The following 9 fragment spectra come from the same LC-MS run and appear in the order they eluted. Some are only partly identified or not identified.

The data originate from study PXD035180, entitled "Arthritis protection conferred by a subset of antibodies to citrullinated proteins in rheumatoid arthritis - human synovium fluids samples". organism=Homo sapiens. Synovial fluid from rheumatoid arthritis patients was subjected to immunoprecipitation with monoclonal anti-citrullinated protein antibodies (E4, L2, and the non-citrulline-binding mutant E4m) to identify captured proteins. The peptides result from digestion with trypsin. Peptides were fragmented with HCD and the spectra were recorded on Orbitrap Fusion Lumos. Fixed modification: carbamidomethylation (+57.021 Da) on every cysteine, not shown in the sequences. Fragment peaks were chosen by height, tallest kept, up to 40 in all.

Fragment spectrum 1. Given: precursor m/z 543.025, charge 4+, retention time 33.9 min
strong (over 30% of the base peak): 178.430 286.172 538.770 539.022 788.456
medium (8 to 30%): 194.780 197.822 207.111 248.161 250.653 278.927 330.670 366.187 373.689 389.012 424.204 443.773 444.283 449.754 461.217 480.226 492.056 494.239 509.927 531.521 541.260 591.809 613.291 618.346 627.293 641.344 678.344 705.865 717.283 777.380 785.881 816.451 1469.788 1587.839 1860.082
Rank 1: HKVYACEVT[Formyl]HQGLSSPVTK (prob. 0.80); else another sequence or form (prob. 0.20)
Measured neutral mass: 2168.071 Da
Fragment ions: 248.161 = y2 | 444.283 = y4 | 449.754 = y9-H2O++ | 461.217 = b11+++ | 480.226 = b12+++ | 494.239 = b8++ | 538.770 = parent-NH3++++ | 539.022 = parent-NH3++++ isotope | 591.809 = y11++ | 618.346 = y6 | 627.293 = b10++ | 641.344 = y12++ | 705.865 = y13++ | 785.881 = y14++ | 788.456 = y8

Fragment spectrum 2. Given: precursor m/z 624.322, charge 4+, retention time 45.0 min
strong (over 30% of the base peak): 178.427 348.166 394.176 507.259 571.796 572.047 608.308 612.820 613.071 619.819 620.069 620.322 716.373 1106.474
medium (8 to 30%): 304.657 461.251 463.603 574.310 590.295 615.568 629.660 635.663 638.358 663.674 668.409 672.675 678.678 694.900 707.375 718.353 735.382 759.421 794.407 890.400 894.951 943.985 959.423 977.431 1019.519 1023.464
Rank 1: RETSRLVW[Dioxidation]TVVDANVQTLSCK (prob. 0.30); else another sequence or form (prob. 0.70)
Measured neutral mass: 2493.259 Da
Fragment ions: 304.657 = y5++ | 394.176 = y3 | 507.259 = y4 | 590.295 = y5-H2O | 608.308 = y5 | 619.819 = parent-H2O++++ | 620.069 = parent-NH3++++ | 620.322 = parent-NH3++++ isotope | 629.660 = b16+++ | 718.353 = y6-H2O | 943.985 = b16++

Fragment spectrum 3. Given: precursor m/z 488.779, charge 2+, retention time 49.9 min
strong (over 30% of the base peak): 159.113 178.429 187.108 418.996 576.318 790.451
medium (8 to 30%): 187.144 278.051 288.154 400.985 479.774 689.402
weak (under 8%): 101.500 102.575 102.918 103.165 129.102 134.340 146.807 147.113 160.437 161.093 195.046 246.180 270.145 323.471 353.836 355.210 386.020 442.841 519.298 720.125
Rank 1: SVTLGCLVK (prob. 0.99)
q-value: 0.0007
Measured neutral mass: 975.543 Da
Fragment ions: 129.102 = y1-H2O | 147.113 = y1 | 159.113 = a2 | 187.108 = b2 | 246.180 = y2 | 270.145 = b3-H2O | 288.154 = b3 | 479.774 = parent-H2O++ | 519.298 = y4 | 576.318 = y5 | 689.402 = y6 | 790.451 = y7

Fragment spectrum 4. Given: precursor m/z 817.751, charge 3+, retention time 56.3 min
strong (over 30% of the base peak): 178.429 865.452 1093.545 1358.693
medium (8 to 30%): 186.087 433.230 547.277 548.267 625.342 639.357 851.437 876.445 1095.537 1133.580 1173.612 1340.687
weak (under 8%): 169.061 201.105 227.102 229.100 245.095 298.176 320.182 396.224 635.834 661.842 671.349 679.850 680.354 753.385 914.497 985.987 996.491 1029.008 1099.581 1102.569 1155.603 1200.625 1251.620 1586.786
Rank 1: GQPLSPEKYVTSAPMPEPQAPGR[Methyl] (prob. 0.30); else GQPLSPEKYVTSAPMPE[Methyl]PQAPGR (prob. 0.05); else another sequence or form (prob. 0.65)
These differ only in where the modification sits.
Measured neutral mass: 2450.231 Da
Fragment ions for the first candidate: 169.061 = b2-NH3 | 186.087 = b2 | 201.105 = int. PM-CO | 227.102 = int. PE | 229.100 = int. PM | 298.176 = int. PLS | 320.182 = y6++ | 396.224 = b4 | 433.230 = y8++ | 547.277 = y10++ | 639.357 = y6 | 679.850 = b13++ | 680.354 = b13++ isotope | 865.452 = y8 | 996.491 = y9 | 1093.545 = y10 | 1099.581 = b10 | 1133.580 = y21++ | 1200.625 = b11 | 1251.620 = y12 | 1340.687 = b13-H2O | 1358.693 = b13 | 1586.786 = b15

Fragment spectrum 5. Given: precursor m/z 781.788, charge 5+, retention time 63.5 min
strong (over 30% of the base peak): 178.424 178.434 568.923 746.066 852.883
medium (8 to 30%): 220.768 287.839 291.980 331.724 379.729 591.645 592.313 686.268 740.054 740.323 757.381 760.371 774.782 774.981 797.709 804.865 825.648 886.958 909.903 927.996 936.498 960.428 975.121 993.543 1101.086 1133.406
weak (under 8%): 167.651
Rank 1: QTHQPPAPNSLIRFNAVLTNPQGDYDTSTGKFTCK selected as M+1 (prob. 0.60); else another sequence or form (prob. 0.40)
Measured neutral mass: 3903.904 Da (M+1 peak)
Fragment ions: 568.923 = y15+++ | 591.645 = b16+++ | 740.323 = y13++ | 760.371 = b7 | 852.883 = y15++ | 886.958 = b16++ | 909.903 = y16++ | 927.996 = b17-NH3++ | 936.498 = b17++ | 960.428 = y17++

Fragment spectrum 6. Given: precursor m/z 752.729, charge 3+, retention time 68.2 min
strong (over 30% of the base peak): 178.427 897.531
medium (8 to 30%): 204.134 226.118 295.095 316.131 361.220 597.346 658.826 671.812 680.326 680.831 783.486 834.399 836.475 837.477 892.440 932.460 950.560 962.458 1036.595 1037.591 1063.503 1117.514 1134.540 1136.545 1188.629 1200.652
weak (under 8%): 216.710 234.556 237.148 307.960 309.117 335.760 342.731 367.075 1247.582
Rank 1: FVRLPVANPQACENWLR[Deamidated]GK (prob. 0.40); else another sequence or form (prob. 0.60)
Measured neutral mass: 2255.165 Da
Fragment ions: 204.134 = y2 | 361.220 = y3 | 597.346 = b11++ | 671.812 = y11-NH3++ | 680.326 = y11++ | 783.486 = b7 | 897.531 = b8 | 1063.503 = y8 | 1117.514 = y9-NH3 | 1134.540 = y9

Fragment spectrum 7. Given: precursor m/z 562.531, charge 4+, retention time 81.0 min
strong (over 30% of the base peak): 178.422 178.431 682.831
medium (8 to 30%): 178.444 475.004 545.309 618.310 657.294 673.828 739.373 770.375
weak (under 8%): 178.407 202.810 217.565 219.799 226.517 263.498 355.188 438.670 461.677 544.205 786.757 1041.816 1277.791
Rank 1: [Formyl]-MGPTELLIEMEDWKGDKVK (prob. 0.20); else MGPT[Formyl]ELLIEMEDWKGDKVK (prob. 0.20); else another sequence or form (prob. 0.60)
These differ only in where the modification sits.
Measured neutral mass: 2246.095 Da
Fragment ions for the first candidate: 544.205 = b5 | 618.310 = y10++ | 657.294 = b6 | 673.828 = y11-H2O++ | 682.831 = y11++ | 739.373 = y12++ | 770.375 = b7

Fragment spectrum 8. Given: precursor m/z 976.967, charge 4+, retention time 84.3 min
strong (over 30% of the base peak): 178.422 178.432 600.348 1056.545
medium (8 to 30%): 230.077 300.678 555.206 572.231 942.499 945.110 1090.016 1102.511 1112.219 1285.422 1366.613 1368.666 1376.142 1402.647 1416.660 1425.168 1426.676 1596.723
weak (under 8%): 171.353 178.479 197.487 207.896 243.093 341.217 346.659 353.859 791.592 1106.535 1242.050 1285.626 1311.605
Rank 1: DNENVVNEYSSELEKHQLYIDETVNS[Formyl]NIPTNLR (prob. 0.40); else another sequence or form (prob. 0.60)
Measured neutral mass: 3903.839 Da
Fragment ions: 230.077 = b2 | 300.678 = y5++ | 555.206 = b5-NH3 | 572.231 = b5 | 600.348 = y5 | 942.499 = y8 | 1056.545 = y9 | 1102.511 = b28+++ | 1366.613 = b23-H2O++ | 1368.666 = y12-NH3 | 1416.660 = b24-NH3++ | 1425.168 = b24++ | 1596.723 = b27++

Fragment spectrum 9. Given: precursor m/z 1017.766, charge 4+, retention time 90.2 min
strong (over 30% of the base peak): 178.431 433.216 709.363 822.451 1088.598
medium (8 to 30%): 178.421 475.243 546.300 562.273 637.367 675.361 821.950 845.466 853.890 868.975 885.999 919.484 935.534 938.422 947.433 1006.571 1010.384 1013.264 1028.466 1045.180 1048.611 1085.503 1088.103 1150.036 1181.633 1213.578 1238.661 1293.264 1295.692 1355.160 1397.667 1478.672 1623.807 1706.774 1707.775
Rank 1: S[Formyl]SQSLLHSNGYNYLDWYLQKPGQSPQLLIYLGSNR (prob. 0.10); else SS[Formyl]QSLLHSNGYNYLDWYLQKPGQSPQLLIYLGSNR (prob. 0.10); else SSQS[Formyl]LLHSNGYNYLDWYLQKPGQSPQLLIYLGSNR (prob. 0.10); else SSQSLLHS[Formyl]NGYNYLDWYLQKPGQSPQLLIYLGSNR (prob. 0.10); else another sequence or form (prob. 0.60)
These differ only in where the modification sits.
Measured neutral mass: 4067.035 Da
Fragment ions for the first candidate: 433.216 = y4 | 546.300 = y5 | 637.367 = y11++ | 709.363 = y6 | 821.950 = y15++ | 822.451 = y7 | 885.999 = y16++ | 935.534 = y8 | 938.422 = b16-H2O++ | 947.433 = b16++ | 1006.571 = y18++ | 1013.264 = parent-H2O++++ | 1045.180 = b27+++ | 1048.611 = y9 | 1085.503 = b18++ | 1088.103 = y19++ | 1088.598 = y19++ isotope | 1213.578 = b20++ | 1238.661 = y21++ | 1623.807 = b28++ | 1707.775 = b15